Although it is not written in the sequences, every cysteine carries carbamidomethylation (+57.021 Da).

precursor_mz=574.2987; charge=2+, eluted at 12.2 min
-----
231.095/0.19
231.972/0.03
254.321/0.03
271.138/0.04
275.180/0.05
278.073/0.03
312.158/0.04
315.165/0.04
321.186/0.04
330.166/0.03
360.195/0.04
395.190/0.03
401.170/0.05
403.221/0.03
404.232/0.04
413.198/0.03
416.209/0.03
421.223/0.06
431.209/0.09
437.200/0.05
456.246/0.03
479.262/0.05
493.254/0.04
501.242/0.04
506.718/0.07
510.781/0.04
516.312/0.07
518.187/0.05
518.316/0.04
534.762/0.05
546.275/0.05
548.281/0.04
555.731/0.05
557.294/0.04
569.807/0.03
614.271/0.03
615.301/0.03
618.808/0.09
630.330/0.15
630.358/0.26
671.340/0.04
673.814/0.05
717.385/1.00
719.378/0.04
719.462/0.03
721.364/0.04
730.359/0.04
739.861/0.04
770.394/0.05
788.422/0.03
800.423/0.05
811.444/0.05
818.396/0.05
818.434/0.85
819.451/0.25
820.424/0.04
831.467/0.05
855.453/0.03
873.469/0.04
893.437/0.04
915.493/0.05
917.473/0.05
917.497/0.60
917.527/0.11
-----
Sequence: TEVTSGGIEVR [99%]
Modified residues: none | Calculated monoisotopic mass: 1146.5881 Da | Mass error: -4.5 ppm | Share of listed intensity explained: 56% | Bonds covered: 5 of 10 | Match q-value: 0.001
Identified fragments: 231.095 = b_2 | 312.158 = b_3-H2O | 315.165 = internal SGGI | 330.166 = b_3 | 413.198 = b_4-H2O | 431.209 = b_4 | 516.312 = y_4 | 614.271 = b_7-H2O | 630.358 = y_6 | 717.385 = y_7 | 800.423 = y_8-H2O | 818.434 = y_8 | 917.497 = y_9

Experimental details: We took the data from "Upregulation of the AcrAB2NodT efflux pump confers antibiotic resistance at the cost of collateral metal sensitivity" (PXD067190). Material from Caulobacter vibrioides was analysed. The study asks what physiological cost comes from constitutive upregulation of the AcrAB2NodT efflux pump in a Caulobacter vibrioides tipR deletion mutant, which is sensitive to copper and other transition metals. Whole-cell proteomes of exponential-phase cultures, treated with copper for one hour, were analysed by LC-MS/MS. Conditions of this sample: material: whole cells (total protein fraction). The proteins were cleaved with trypsin. Instrument for these spectra: timsTOF Pro.